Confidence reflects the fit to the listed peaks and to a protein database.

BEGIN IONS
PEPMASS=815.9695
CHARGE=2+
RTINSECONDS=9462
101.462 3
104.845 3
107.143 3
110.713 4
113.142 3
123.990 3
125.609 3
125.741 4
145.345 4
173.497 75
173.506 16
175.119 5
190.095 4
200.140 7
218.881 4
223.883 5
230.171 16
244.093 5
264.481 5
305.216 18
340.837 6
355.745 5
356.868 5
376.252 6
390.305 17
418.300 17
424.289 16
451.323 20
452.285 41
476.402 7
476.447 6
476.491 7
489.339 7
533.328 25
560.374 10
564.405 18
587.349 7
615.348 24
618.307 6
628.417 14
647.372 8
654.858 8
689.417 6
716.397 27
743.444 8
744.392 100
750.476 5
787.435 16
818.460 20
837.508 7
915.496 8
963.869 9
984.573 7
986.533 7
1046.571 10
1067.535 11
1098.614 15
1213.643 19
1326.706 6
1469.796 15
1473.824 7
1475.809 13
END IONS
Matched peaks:
305.216	intact tag
390.305	a1
418.300	b1
451.323	y1
533.328	b2
564.405	y2
647.372	b3
750.476	y4
837.508	y5
984.573	y6
1067.535	b7
1098.614	y7
1213.643	y8
Rank 1: (+304.21)-IN(+0.98)NFSADIK(+304.21) (near certain, 99%)
PTMs: a TMTpro tag on the N-terminus, deamidation on N2 and a TMTpro tag on K9; Error: +1.3 ppm; Protein match: Plastin-3 (Pls3, Q99K51); Location: 289-297; Neutral mass: 1629.924 Da; Order taken from the database: A6-D7

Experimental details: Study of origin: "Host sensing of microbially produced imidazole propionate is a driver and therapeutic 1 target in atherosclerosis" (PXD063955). Taxon: Mus musculus. Proteins were subjected to digestion with trypsin. The instrument in this experiment was Orbitrap Fusion; ions were fragmented by HCD.